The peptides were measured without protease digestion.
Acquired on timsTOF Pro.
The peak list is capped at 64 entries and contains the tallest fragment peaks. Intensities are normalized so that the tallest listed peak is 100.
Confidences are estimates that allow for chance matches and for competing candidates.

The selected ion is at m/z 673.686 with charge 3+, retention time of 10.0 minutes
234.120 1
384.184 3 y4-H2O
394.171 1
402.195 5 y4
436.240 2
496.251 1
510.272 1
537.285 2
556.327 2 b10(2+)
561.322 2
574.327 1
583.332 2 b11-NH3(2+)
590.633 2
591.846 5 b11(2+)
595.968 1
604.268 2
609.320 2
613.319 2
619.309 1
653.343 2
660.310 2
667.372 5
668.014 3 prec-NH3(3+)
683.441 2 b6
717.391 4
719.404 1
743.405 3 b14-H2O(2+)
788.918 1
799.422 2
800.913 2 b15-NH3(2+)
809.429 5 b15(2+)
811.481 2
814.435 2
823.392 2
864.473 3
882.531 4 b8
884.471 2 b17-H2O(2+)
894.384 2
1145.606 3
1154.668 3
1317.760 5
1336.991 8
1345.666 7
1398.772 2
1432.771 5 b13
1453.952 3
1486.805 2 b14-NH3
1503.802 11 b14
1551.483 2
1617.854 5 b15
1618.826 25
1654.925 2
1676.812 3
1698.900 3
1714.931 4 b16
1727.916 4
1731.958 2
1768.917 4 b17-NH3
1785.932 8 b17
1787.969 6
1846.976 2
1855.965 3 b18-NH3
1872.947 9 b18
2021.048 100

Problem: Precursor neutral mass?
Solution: 2018.036 Da, where the mass equals 3 times (m/z − 1.00728).

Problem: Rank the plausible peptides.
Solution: {"KVDKVIQAQTAYSANPASQ": 0.99}

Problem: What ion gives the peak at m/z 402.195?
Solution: Identity of m/z 402.195: y4 - the last 4 residues (PASQ), charge 1+.